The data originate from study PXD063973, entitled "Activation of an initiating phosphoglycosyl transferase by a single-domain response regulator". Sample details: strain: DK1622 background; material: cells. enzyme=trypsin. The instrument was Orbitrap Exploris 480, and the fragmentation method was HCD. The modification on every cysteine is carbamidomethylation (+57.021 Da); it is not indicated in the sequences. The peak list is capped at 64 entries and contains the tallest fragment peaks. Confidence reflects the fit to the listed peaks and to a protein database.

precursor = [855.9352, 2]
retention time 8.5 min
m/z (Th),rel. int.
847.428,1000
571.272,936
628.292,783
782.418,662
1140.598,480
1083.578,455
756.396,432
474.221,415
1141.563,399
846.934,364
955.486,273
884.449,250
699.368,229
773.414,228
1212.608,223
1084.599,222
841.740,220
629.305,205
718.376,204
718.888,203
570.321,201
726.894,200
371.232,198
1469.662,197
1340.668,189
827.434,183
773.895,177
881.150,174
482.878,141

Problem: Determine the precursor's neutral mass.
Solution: A neutral mass of 1709.856 Da follows from (m/z − 1.00728) × 2.

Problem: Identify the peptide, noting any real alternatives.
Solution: KLEQAEQQKGPPTQE
Confidence in the match: 99%

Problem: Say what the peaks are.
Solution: {"b3": 371.232, "y4": 474.221, "b5": 570.321, "y5": 571.272, "y6": 628.292, "b6": 699.368, "b13^2": 718.376, "y7": 756.396, "b14-H2O^2": 773.414, "b14-NH3^2": 773.895, "b14^2": 782.418, "b7": 827.434, "prec-H2O^2": 846.934, "prec-NH3^2": 847.428, "y8": 884.449, "b8": 955.486, "b9": 1083.578, "b10": 1140.598, "y10": 1141.563, "y11": 1212.608, "y12": 1340.668, "y13": 1469.662}

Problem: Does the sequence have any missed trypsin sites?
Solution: The chain stayed uncut after K1 and K9, which makes 2.

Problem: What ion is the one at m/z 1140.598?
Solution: The ion observed at m/z 1140.598 is b10. It represents the first 10 residues (KLEQAEQQKG), charge 1+.

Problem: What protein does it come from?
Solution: Transcriptional regulator (MXAN_5814, Q1D072), residues 211 to 225.